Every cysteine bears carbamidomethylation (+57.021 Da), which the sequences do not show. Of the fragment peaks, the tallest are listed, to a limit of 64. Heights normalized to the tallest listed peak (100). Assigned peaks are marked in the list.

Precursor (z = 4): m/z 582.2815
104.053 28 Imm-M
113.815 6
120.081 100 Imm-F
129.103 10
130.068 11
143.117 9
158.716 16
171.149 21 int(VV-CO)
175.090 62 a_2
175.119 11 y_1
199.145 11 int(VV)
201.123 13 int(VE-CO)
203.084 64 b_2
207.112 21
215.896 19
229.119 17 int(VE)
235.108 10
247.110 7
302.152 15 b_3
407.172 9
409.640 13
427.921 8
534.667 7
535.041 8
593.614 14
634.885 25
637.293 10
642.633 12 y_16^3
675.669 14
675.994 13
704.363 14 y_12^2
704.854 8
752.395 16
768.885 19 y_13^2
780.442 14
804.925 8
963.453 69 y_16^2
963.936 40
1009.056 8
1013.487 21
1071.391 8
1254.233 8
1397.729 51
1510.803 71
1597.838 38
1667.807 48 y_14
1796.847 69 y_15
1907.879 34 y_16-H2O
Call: MAVVEEMEADLKETGKENFR, probable, 90%
Modifications: none
Precursor error: -0.5 ppm
Intensity explained: 54%
Protein: Transcription factor TFIIIB component B'' homolog (BDP1, A6H8Y1)
Observed mass: 2325.097 Da
Stretches of unproven order: M1-A2, A9-F19

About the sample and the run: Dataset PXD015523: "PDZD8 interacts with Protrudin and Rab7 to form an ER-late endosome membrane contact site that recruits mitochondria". The origin of the sample is Homo sapiens. Conditions of this sample: strain: HCT116; material: cells; treatment: DSP crosslinking; extract: immunoprecipitation, on-bead tryptic digest. Enzyme used for proteolysis: trypsin. The mass spectrometer was Q Exactive Plus. Multiply charged fragments may be listed at their singly charged m/z, since the data were charge-deconvoluted.